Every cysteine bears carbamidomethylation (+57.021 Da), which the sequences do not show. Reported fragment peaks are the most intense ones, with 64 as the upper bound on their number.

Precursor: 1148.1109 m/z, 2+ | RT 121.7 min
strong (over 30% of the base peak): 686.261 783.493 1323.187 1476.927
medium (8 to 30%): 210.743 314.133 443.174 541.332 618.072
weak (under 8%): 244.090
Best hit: (+27.99)-DVAENEVFPLVGVDPLIEIAK
Estimated confidence: 0.40
Measured neutral mass: 2294.207 Da
Peak assignments:
m/z 314.13: b3
m/z 443.17: b4
m/z 686.26: b6
m/z 783.49: y7

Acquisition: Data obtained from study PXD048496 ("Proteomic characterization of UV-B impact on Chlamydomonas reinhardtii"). The sample was sourced from Chlamydomonas reinhardtii. Sample conditions: material: cells, membrane-enriched pellet; treatment: UV-B; time: 16 h; medium: High Salt Medium. The proteins were cleaved with trypsin. Tandem mass spectra were obtained on Q Exactive HF.